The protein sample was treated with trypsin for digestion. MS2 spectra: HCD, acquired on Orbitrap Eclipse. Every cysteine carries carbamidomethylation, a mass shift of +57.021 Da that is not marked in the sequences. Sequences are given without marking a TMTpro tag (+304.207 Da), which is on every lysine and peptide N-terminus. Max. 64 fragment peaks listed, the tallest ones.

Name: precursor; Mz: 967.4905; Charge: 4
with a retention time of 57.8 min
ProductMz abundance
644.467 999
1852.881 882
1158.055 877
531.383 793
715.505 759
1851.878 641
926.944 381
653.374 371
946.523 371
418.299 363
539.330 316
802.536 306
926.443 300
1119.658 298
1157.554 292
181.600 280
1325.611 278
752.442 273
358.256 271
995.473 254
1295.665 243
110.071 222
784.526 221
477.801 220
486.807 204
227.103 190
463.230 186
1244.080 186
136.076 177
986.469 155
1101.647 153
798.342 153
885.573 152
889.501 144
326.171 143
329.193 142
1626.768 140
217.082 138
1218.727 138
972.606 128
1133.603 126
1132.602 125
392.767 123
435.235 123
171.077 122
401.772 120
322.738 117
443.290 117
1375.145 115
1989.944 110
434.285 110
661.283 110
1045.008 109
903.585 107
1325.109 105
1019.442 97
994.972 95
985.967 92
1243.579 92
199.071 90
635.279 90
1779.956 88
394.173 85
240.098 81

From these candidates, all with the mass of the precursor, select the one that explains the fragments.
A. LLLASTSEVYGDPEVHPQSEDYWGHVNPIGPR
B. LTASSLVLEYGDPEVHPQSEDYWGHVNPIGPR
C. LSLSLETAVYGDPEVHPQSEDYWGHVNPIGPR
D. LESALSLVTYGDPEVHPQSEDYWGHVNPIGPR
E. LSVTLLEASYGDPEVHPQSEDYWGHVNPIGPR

Option A. Number of matched b and y ions: 23 for A, 18 for B, 19 for C, 18 for D and 18 for E.

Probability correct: 99%
Assignments: 110.071 immonium H, 136.076 immonium Y, 199.071 int. SE-18, 217.082 int. SE, 227.103 int. PE, 326.171 int. PEV, 329.193 y3, 418.299 b1, 463.230 int. PEVH, 531.383 b2, 539.330 y5, 644.467 b3, 653.374 y6, 715.505 b4, 752.442 y7, 784.526 b5-18, 802.536 b5, 885.573 b6-18, 889.501 y8, 903.585 b6, 926.443 y16^2+, 926.944 y16^2+ isotope, 946.523 y9, 972.606 b7-18, 985.967 y17-18^2+, 986.469 y17-17^2+, 994.972 y17^2+, 1101.647 b8-18, 1119.658 b8, 1132.602 y10, 1133.603 y10 isotope, 1157.554 y20^2+, 1218.727 b9, 1243.579 y22^2+, 1244.080 y22^2+ isotope, 1295.665 y11, 1325.109 y23^2+, 1325.611 y23^2+ isotope, 1626.768 y14, 1851.878 y16, 1852.881 y16 isotope